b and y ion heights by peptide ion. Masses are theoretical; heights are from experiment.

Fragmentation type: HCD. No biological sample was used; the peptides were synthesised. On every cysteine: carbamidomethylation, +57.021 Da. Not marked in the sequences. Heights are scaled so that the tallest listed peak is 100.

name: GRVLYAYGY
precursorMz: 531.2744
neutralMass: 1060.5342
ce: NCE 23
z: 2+
ions:
  182.081: 59  # y1+
  239.103: 85  # y2+
  330.695: 2  # b6++
  402.166: 21  # y3+
  412.227: 5  # b7++
  426.282: 8  # b4+
  440.737: 8  # b8++
  473.203: 5  # y4+
  502.764: 18  # y8++
  589.346: 14  # b5+
  636.266: 4  # y5+
  660.383: 55  # b6+
  823.446: 100  # b7+
  880.468: 62  # b8+

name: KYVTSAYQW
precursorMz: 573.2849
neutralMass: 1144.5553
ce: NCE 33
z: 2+
ions:
  205.097: 100  # y1+
  292.166: 6  # b2+
  333.156: 13  # y2+
  391.234: 24  # b3+
  492.282: 11  # b4+
  496.219: 2  # y3+
  579.314: 11  # b5+
  650.351: 100  # b6+
  813.414: 51  # b7+
  941.473: 33  # b8+

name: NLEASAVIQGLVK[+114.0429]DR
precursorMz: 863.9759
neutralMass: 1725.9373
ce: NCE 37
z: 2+
ions:
  175.119: 32  # y1+
  228.134: 63  # b2+
  290.146: 8  # y2+
  357.177: 43  # b3+
  428.214: 12  # b4+
  515.246: 13  # b5+
  532.284: 18  # y3+
  586.283: 7  # b6+
  631.352: 17  # y4+
  685.352: 6  # b7+
  744.436: 9  # y5+
  801.458: 67  # y6+
  929.516: 58  # y7+
  1042.600: 100  # y8+
  1141.669: 57  # y9+
  1195.668: 1  # b12+
  1212.706: 34  # y10+
  1299.738: 52  # y11+
  1370.775: 38  # y12+
  1499.818: 19  # y13+

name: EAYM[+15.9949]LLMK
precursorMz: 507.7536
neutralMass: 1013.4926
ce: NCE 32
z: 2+
ions:
  147.113: 93  # y1+
  201.087: 13  # b2+
  278.153: 100  # y2+
  326.182: 1  # y5++
  364.150: 2  # b3+
  391.237: 46  # y3+
  407.714: 33  # y6++
  443.232: 2  # y7++
  504.321: 73  # y4+
  511.186: 2  # b4+
  651.357: 67  # y5+
  814.420: 45  # y6+
  885.457: 8  # y7+

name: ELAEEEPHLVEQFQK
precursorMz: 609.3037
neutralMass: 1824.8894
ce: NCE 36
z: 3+
ions:
  147.113: 55  # y1+
  243.134: 43  # b2+
  275.171: 32  # y2+
  314.171: 6  # b3+
  422.240: 45  # y3+
  443.214: 2  # b4+
  514.780: 68  # y8++
  550.298: 29  # y4+
  563.306: 100  # y9++
  627.828: 3  # y10++
  679.341: 48  # y5+
  692.349: 9  # y11++
  756.870: 9  # y12++
  778.409: 82  # y6+
  792.389: 16  # y13++
  891.493: 76  # y7+
  1028.552: 24  # y8+
  1125.605: 44  # y9+
  1254.648: 2  # y10+
  1383.690: 1  # y11+

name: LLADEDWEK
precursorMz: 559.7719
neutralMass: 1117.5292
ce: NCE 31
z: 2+
ions:
  147.113: 3  # y1+
  227.175: 27  # b2+
  276.155: 6  # y2+
  298.213: 2  # b3+
  462.235: 14  # y3+
  577.262: 7  # y4+
  706.304: 15  # y5+
  821.331: 21  # y6+
  892.368: 100  # y7+
  1005.452: 19  # y8+

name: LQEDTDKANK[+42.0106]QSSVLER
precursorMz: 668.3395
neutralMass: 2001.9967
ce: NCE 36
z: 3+
ions:
  175.119: 38  # y1+
  242.150: 52  # b2+
  304.162: 15  # y2+
  371.193: 3  # b3+
  417.246: 30  # y3+
  494.775: 2  # y8++
  516.314: 17  # y4+
  603.346: 40  # y5+
  651.362: 35  # y11++
  690.378: 100  # y6+
  708.876: 14  # y12++
  759.400: 28  # y13++
  816.913: 23  # y14++
  818.437: 74  # y7+
  881.434: 45  # y15++
  901.426: 3  # b8+
  945.464: 3  # y16++
  988.542: 38  # y8+
  1015.469: 3  # b9+
  1102.585: 68  # y9+
  1173.622: 84  # y10+
  1301.717: 9  # y11+
  1416.744: 3  # y12+